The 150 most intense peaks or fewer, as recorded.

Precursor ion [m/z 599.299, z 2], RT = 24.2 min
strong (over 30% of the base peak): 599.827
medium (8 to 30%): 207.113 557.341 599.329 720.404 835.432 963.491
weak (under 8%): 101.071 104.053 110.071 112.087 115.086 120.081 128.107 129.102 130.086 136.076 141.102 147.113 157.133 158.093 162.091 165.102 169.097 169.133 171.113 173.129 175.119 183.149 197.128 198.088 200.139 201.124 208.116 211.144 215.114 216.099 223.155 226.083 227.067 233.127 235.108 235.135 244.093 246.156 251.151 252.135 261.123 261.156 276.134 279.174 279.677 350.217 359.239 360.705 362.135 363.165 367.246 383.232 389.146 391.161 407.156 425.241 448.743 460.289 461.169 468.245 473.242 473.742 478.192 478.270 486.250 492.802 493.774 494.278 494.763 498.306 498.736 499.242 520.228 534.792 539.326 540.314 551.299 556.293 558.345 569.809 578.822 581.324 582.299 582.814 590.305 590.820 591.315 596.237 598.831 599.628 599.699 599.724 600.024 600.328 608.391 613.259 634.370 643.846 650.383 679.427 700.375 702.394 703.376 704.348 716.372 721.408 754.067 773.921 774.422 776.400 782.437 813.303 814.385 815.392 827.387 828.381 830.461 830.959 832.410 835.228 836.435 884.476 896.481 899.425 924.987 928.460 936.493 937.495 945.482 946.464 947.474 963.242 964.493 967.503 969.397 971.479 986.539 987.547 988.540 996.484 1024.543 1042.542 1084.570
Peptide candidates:
1. SFQDYPTIAR (confidence 99%)
PTMs: none
Theoretical neutral mass: 1196.5826 Da
Intensity explained: 40%
Bond coverage: 8 of 9
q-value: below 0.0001
Protein: DUF4340 domain-containing protein (Amuc_0006, B2UL64)
Species: Akkermansia muciniphila
Measured neutral mass: 1196.583 Da
Peaks accounted for:
557.341 → y5
207.113 → a2
835.432 → y7
720.404 → y6
963.491 → y8
473.242 → y8-18^2+
101.071 → Q immonium
946.464 → y8-17
175.119 → y1
836.435 → y7 iso1
235.108 → b2
244.093 → int QD
120.081 → F immonium
136.076 → Y immonium
558.345 → y5 iso1
964.493 → y8 iso1
721.408 → y6 iso1
279.174 → y5^2+
473.742 → y8-18^2+ iso1
478.192 → b4
460.289 → y4
246.156 → y2
407.156 → int QDY
363.165 → b3
947.474 → y8-17 iso1
276.134 → int FQ
540.314 → y5-17
208.116 → a2 iso1
359.239 → y3
391.161 → int FQD
945.482 → y8-18
703.376 → y6-17
158.093 → y1-17
112.087 → R-17 immonium
233.127 → int YP-28
539.326 → y5-18
360.705 → y6^2+
261.123 → int YP
216.099 → int QD-28
461.169 → b4-17
279.677 → y5^2+ iso1
702.394 → y6-18

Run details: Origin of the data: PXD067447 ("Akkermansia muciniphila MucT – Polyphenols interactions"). The sample is from Akkermansia muciniphila ATCC BAA-835. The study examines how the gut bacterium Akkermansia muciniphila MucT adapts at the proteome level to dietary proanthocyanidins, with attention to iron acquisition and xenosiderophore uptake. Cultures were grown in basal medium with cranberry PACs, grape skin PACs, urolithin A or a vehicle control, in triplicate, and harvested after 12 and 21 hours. Conditions of this sample: strain: MucT (ATCC BAA-835); material: cells; medium: basal medium; treatment: vehicle control; time: 12 h. Cleaved with trypsin. Tandem mass spectra were obtained on Orbitrap Exploris 480 by means of HCD fragmentation.